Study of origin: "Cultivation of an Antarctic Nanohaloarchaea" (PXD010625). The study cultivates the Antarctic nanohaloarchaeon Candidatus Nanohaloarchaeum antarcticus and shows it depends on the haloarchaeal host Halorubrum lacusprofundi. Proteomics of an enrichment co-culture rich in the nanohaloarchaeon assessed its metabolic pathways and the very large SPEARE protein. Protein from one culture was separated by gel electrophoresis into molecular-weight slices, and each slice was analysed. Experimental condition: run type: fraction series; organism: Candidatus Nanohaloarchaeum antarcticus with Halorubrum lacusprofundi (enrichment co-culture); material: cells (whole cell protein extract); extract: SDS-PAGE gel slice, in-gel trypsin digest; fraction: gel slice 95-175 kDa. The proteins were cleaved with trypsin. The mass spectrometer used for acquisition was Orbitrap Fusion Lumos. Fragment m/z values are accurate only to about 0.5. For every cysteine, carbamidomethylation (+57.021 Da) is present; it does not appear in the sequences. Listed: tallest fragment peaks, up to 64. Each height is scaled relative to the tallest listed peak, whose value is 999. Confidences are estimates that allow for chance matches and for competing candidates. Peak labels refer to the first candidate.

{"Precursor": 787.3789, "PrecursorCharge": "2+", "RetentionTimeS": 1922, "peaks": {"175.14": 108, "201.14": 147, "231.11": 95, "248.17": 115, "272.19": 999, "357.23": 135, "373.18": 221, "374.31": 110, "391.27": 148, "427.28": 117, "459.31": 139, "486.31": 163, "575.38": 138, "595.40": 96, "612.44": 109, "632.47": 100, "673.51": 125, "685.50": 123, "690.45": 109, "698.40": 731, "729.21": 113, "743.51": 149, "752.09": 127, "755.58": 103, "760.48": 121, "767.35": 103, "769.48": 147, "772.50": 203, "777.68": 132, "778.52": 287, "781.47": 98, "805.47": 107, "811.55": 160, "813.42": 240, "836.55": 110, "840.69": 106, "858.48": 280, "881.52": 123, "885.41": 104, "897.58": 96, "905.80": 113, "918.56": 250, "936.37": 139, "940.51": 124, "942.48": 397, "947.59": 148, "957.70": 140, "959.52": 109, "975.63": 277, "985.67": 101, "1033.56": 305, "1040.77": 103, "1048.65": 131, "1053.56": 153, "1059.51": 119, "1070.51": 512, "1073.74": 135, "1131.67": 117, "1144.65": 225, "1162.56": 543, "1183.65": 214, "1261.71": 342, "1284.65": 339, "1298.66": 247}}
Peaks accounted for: 175.14 [y1 +R], 272.19 [y2 +P], 698.40 [y6], 813.42 [y7 +D], 942.48 [y8 +E], 1070.51 [y9 +Q], 1183.65 [y10 +I], 1298.66 [y11 +D], 391.27 [b3 +QFD], 373.18 [b3-18], 486.31 [b4-18], 858.48 [b7-18], 1284.65 [b11-18], 248.17 [a2], 778.52 [prec-18^2+]
Assignment: QFDIQEDPITDPR, 0.99
Modified residues: none; Elemental formula: C68H104N18O25; Calculated monoisotopic mass: 1572.7420 Da; Precursor mass error: +0.8 ppm; Explained intensity: 41%; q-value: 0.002; Measured neutral mass: 1572.743 Da; Order not shown by the fragments: Q1-F2, P8-D11